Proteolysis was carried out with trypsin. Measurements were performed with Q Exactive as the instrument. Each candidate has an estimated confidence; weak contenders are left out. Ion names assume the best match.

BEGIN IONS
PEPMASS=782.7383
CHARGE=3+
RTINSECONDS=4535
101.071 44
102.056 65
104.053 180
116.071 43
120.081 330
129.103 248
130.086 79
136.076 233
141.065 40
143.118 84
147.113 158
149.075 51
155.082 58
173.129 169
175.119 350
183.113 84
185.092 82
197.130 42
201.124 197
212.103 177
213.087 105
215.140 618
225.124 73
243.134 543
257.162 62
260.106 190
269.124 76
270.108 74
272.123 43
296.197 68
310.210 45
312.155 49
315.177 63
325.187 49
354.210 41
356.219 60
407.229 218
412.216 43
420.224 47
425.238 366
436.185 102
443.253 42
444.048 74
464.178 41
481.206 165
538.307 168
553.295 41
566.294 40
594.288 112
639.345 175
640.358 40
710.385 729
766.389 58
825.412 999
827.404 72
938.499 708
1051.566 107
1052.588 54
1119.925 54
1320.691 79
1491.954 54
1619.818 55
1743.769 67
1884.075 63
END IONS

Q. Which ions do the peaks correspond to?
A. 101.071 imm Q, 102.056 a1, 104.053 imm M, 136.076 imm Y, 155.082 int GP, 173.129 int IS-CO, 175.119 y1, 183.113 int IS-H2O, 185.092 int PD-CO, 201.124 int IS, 212.103 int PN, 213.087 int PD, 215.140 a2, 225.124 b2-H2O, 243.134 b2, 257.162 y2-NH3, 260.106 int MQ, 269.124 int GPN, 270.108 int PDG, 325.187 int PNL, 356.219 b3, 420.224 y3-NH3, 425.238 b4-H2O, 443.253 b4, 481.206 int PDGPN, 538.307 y4, 553.295 int PNLLD, 594.288 int PDGPNL, 639.345 y5, 710.385 y6, 766.389 y14²⁺, 825.412 y7, 938.499 y8, 1051.566 y9, 1619.818 b15-NH3

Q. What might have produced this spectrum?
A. ELISIMQPDGPNLLDATTYVR
Match confidence: 0.99
Other possibilities: none

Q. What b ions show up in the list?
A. b2, b3 and b4.

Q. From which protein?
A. Ketosynthase family 3 (KS3) domain-containing protein (HMPREF9195_00727, A0AA87NND1, Treponema medium), residues 116 to 136.

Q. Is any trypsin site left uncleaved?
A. There are none.

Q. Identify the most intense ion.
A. The signal at m/z 825.412 corresponds to y7, namely the last 7 residues (DATTYVR), charge 1+.